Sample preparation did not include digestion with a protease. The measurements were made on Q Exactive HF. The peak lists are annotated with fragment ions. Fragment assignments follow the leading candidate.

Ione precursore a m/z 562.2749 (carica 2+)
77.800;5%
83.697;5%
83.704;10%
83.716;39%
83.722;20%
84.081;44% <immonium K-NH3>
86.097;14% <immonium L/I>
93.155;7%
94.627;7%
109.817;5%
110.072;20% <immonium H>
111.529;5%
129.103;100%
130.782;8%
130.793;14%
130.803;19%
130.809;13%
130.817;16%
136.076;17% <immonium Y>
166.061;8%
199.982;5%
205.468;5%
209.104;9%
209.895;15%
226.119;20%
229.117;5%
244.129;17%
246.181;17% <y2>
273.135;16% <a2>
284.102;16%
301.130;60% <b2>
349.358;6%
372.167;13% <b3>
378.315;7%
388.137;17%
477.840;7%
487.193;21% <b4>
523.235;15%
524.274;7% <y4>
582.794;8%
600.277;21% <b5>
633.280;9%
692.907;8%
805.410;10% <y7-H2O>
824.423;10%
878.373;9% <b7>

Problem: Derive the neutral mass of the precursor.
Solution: 1122.535 Da [(m/z − 1.00728) × 2].

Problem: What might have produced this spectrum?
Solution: YHADIYDKV, probability 99%

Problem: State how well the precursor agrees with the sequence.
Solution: Calculated m/z: 562.2746; error: +0.6 ppm.

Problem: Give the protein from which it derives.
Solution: 14 kDa phosphohistidine phosphatase (PHPT1, Q9NRX4), residues 52 to 60.

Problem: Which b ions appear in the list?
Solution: b2, b3, b4, b5 and b7.